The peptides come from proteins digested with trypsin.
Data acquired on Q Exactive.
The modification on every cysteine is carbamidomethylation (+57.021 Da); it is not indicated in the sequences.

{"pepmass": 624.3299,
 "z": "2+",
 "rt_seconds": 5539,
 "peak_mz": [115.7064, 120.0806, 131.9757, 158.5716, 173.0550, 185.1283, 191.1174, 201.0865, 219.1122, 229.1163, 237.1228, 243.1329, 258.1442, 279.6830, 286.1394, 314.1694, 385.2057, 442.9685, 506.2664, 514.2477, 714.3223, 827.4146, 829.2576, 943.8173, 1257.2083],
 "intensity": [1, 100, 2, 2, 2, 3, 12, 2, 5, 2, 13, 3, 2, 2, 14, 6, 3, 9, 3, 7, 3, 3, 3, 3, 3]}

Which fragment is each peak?
237.1228  y_2
173.0550  b_2
286.1394  b_3
385.2057  b_4
514.2477  b_5
827.4146  b_8
219.1122  y_2-H2O
258.1442  a_3
185.1283  AI internal
201.0865  EA internal
229.1163  VE internal
243.1329  EI internal
314.1694  IEA internal
120.0806  immonium F

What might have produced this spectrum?
DGLVEIEAIAFA (confident)

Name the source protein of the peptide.
Uncharacterized protein (HMPREF9195_02206, A0AA87NK78, Treponema medium), residues 115 to 126.

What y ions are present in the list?
y2.